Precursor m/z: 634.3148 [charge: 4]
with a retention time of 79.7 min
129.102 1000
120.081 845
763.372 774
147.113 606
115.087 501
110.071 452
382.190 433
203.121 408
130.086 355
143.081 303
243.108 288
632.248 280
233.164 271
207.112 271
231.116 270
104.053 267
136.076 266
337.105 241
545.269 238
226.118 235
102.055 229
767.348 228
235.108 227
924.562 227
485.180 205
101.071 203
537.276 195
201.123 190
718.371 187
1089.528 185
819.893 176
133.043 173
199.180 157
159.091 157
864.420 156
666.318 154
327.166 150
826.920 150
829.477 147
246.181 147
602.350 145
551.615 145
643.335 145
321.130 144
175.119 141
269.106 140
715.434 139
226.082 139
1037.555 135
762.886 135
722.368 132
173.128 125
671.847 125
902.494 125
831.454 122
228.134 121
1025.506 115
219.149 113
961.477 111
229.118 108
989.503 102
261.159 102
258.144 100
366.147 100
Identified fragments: 175.119 (y1 +R), 537.276 (y4 +TNF), 666.318 (y5 +E), 763.372 (y6 +P), 382.190 (y6++), 864.420 (y7 +T), 1089.528 (y9 +PQ), 545.269 (y9++), 1025.506 (y17++), 143.081 (b2 +AA), 115.087 (a2), 327.166 (int(PQT)), 101.071 (Imm-Q), 102.055 (Imm-E), 110.071 (Imm-H), 120.081 (Imm-F)
Best candidate: AANQVEETLHTHLPQTPETNFR isolated at M+1 - uncertain, 60%; alternatively AAN[Deamidated]QVEETLHTHLPQTPETNFR - outside chance, 20%; alternatively AANQ[Deamidated]VEETLHTHLPQTPETNFR - outside chance, 10%
From protein: Zinc finger MYM-type protein 4 (ZMYM4, Q5VZL5) | Location: 202-223 | Species: Homo sapiens | Precursor neutral mass: 2533.230 Da (M+1 peak)
Another precursor seems to contribute: HMSEFM[Oxidation]EC[Carbamidomethyl]NLNELVK, charge 3, m/z 632.95; its peaks: 147.113 (y1), 246.181 (y2), 269.106 (b2), 485.180 (b4), 602.350 (y5), 632.248 (b5), 715.434 (y6), 829.477 (y7), 989.503 (y8)

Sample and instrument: Species of origin: Homo sapiens. Sample details: method: strong cation exchange fractionation; extract: strong cation exchange peptide fraction; fraction: SCX fraction X. Proteolysis was carried out with trypsin. Fragmentation mode: HCD.